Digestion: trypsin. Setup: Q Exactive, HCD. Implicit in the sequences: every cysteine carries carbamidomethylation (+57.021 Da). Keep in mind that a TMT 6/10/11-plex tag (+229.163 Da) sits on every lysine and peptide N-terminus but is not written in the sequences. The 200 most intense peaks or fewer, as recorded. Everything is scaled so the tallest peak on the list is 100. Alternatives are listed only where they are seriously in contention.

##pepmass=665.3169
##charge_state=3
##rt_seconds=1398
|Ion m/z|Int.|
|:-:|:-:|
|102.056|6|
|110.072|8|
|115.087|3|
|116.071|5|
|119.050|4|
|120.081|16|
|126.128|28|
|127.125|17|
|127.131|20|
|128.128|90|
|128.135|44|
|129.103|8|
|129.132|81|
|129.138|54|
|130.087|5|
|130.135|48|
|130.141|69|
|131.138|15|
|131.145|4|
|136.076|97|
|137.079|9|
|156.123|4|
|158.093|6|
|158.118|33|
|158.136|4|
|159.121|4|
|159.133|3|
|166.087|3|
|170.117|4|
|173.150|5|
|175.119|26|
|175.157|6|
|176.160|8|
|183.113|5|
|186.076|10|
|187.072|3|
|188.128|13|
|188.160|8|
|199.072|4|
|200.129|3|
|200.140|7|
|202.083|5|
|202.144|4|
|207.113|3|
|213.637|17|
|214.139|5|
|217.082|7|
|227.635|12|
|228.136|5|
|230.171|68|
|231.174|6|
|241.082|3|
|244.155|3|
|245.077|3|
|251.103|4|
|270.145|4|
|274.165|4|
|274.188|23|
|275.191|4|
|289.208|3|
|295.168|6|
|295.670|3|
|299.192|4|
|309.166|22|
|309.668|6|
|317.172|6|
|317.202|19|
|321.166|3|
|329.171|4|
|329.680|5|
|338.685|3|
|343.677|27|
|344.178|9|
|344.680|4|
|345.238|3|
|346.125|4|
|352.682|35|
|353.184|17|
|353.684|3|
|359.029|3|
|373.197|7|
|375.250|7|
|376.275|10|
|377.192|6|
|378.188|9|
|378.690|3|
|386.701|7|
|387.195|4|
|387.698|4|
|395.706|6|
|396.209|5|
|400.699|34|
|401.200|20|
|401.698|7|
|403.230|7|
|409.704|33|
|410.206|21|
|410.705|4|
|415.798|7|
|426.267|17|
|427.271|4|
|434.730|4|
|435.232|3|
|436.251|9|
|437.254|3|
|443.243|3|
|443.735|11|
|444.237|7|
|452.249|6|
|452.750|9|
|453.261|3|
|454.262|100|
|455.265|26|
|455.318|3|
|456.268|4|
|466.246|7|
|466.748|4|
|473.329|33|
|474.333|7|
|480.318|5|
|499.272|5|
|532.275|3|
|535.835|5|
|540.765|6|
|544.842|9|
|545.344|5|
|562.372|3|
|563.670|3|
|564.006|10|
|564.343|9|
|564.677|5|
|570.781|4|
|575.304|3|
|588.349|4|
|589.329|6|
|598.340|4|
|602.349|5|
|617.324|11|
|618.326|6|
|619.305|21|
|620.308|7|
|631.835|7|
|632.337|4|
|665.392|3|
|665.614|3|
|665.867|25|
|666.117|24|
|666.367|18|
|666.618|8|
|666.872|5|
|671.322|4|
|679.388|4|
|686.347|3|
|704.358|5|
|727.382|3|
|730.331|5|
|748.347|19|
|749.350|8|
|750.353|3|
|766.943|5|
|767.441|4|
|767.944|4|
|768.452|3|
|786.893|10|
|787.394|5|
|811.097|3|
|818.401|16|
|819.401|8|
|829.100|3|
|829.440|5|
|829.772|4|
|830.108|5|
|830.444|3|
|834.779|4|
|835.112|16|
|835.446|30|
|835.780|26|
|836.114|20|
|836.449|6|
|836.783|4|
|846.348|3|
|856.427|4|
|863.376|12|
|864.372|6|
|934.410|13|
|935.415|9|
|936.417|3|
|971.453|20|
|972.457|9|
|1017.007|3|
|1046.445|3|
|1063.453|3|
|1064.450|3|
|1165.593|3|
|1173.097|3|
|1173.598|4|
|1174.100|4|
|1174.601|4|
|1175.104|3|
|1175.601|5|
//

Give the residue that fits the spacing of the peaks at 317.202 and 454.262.
That is a gap of 137.060, so it matches histidine (H) (residue mass 137.059).

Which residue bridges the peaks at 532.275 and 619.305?
The interval measures 87.030 and matches serine (S), residue mass 87.032.

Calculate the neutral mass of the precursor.
Take the m/z, subtract 1.00728, multiply what remains by 3, and you get 1992.929 Da.

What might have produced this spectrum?
* SHYSNIEAN(+0.98)ESEEVR - 99%

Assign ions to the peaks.
175.12: y1 +R, 274.19: y2 +V, 403.23: y3 +E, 532.28: y4 +E, 619.31: y5 +S, 748.35: y6 +E, 863.38: y7 +N(+0.98), 934.41: y8 +A, 1063.45: y9 +E, 317.20: b1 +S, 454.26: b2 +H, 227.64: b2 2+, 617.32: b3 +Y, 309.17: b3 2+, 704.36: b4 +S, 352.68: b4 2+, 818.40: b5 +N, 409.70: b5 2+, 466.25: b6 2+ +I, 158.09: y1-NH3, 730.33: y6-H2O, 846.35: y7-NH3, 436.25: b2-H2O, 686.35: b4-H2O, 343.68: b4-H2O 2+, 400.70: b5-H2O 2+, 289.21: a1, 426.27: a2, 589.33: a3, 187.07: internal AN(+0.98), 199.07: internal ES-H2O, 200.14: internal NI-CO, 202.08: internal SN, 217.08: internal ES, 228.14: internal NI, 245.08: internal N(+0.98)E, 251.10: internal YS, 346.13: internal ESE, 102.06: immonium E, 110.07: immonium H, 136.08: immonium Y, 230.17: intact tag, 126.13: reporter ion, 127.13: reporter ion, 127.13: reporter ion, 128.13: reporter ion, 128.14: reporter ion, 129.13: reporter ion, 129.14: reporter ion, 130.14: reporter ion, 130.14: reporter ion, 131.14: reporter ion, 131.15: reporter ion, 137.08: immonium Y M+1, 231.17: intact tag M+1, 275.19: y2 M+1, 309.67: b3 2+ M+1, 344.18: b4-H2O 2+ M+1, 344.68: b4-H2O 2+ M+2, 353.18: b4 2+ M+1, 353.68: b4 2+ M+2, 401.20: b5-H2O 2+ M+1, 401.70: b5-H2O 2+ M+2, 410.21: b5 2+ M+1, 410.71: b5 2+ M+2, 427.27: a2 M+1, 437.25: b2-H2O M+1, 455.27: b2 M+1, 456.27: b2 M+2, 466.75: b6 2+ M+1, 618.33: b3 M+1, 620.31: y5 M+1, 749.35: y6 M+1, 750.35: y6 M+2, 819.40: b5 M+1, 864.37: y7 M+1, 935.42: y8 M+1, 936.42: y8 M+2, 1064.45: y9 M+1

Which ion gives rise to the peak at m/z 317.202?
m/z 317.202 is b1: the first residue (S), charge 1+.

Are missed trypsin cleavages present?
No site was missed.

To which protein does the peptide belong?
Calpain small subunit 1 (Capns1, O88456), residues 85 to 99.